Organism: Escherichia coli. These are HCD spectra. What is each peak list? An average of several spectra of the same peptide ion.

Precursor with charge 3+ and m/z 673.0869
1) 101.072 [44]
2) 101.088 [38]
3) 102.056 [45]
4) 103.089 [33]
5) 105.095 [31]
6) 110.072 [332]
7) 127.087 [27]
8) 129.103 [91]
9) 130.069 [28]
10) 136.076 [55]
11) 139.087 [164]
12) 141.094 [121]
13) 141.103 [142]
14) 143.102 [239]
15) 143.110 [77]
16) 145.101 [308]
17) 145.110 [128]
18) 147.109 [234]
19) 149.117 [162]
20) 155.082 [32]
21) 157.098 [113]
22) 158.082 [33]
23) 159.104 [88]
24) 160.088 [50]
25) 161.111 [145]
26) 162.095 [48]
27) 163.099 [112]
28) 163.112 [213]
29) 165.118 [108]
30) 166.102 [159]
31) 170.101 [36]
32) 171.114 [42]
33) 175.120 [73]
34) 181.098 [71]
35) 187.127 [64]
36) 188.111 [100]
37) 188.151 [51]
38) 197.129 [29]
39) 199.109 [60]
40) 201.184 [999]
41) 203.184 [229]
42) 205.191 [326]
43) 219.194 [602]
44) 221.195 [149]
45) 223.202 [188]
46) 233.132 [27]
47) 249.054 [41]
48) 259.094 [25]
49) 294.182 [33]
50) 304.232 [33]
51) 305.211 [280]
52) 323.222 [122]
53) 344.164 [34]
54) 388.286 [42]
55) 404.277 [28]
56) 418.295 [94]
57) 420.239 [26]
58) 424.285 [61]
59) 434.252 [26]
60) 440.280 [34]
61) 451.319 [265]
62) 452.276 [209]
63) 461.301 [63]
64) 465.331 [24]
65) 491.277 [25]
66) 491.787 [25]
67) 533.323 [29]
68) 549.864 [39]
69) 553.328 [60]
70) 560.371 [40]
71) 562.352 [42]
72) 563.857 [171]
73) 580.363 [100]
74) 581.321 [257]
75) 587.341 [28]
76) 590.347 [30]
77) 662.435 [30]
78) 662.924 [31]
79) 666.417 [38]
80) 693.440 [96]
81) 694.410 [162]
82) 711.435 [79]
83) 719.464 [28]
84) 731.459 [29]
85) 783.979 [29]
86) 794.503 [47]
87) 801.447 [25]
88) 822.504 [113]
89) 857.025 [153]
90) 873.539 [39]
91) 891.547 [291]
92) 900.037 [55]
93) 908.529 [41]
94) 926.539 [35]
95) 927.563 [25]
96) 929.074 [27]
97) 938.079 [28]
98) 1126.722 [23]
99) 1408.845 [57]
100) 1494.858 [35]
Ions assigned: y1 = 451.319 | y2 = 580.363 | y3 = 693.440 | y4 = 794.503 | y5 = 891.547 | y6 2+ = 662.435 | b1 = 452.276 | b2 = 581.321 | b3 = 694.410 | b4 = 1126.722 | b4 2+ = 563.857 | b6 2+ = 662.924 | b7 2+ = 719.464 | b8 2+ = 783.979 | y2-H2O = 562.352 | y5-H2O = 873.539 | a1 = 424.285 | a2 = 553.328 | a3 = 666.417 | immonium E = 102.056 | tag ion = 305.211
ID: [iTRAQ8plex]-FELK[iTRAQ8plex]PTLEK[iTRAQ8plex]
Confidence: secure, 99%
Next best: none in contention
Modified residues: an iTRAQ 8-plex tag on the N-terminus, an iTRAQ 8-plex tag on K4 and an iTRAQ 8-plex tag on K9
Residues the ladder does not order: none